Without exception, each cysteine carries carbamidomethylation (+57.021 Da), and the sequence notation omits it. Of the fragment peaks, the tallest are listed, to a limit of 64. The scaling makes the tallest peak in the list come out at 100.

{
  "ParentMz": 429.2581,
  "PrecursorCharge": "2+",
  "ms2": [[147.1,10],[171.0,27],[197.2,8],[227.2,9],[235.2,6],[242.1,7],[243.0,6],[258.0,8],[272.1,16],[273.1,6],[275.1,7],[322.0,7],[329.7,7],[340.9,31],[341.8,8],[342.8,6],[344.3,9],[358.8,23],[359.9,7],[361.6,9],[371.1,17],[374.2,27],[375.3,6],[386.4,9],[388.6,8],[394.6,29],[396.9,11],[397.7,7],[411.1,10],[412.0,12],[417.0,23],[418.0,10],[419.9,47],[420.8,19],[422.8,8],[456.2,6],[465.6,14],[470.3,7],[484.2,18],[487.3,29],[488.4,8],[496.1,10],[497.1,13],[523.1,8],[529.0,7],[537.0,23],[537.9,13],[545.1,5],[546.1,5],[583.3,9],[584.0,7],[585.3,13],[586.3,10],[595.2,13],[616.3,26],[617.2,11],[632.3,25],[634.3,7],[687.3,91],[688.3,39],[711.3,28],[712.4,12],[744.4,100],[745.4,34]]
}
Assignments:
* 147.1 = y1 +K
* 275.1 = y2 +Q
* 374.2 = y3 +V
* 487.3 = y4 +I
* 616.3 = y5 +E
* 687.3 = y6 +A
* 344.3 = y6^2+
* 744.4 = y7 +G
* 171.0 = b2 +LG
* 242.1 = b3 +A
* 371.1 = b4 +E
* 484.2 = b5 +I
* 583.3 = b6 +V
* 711.3 = b7 +Q
* 258.0 = y2-17
* 470.3 = y4-17
* 419.9 = precursor-18^2+
* 375.3 = y3 13C
* 488.4 = y4 13C
* 617.2 = y5 13C
* 688.3 = y6 13C
* 712.4 = b7 13C
* 745.4 = y7 13C
Peptide candidates:
1. LGAEIVQK, very strong, 99%
Theoretical neutral mass: 856.5018 Da
Precursor mass error: -0.2 ppm
Observed mass: 856.502 Da

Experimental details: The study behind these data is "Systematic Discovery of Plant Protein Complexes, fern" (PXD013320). Derived from Ceratopteris richardii. Sample conditions: run type: fraction series; material: frond extract; extract: native extract, size exclusion chromatography. Digestion was done with trypsin. Instrument = Orbitrap Fusion. Low-resolution MS/MS; allow 0.5 m/z on fragment masses.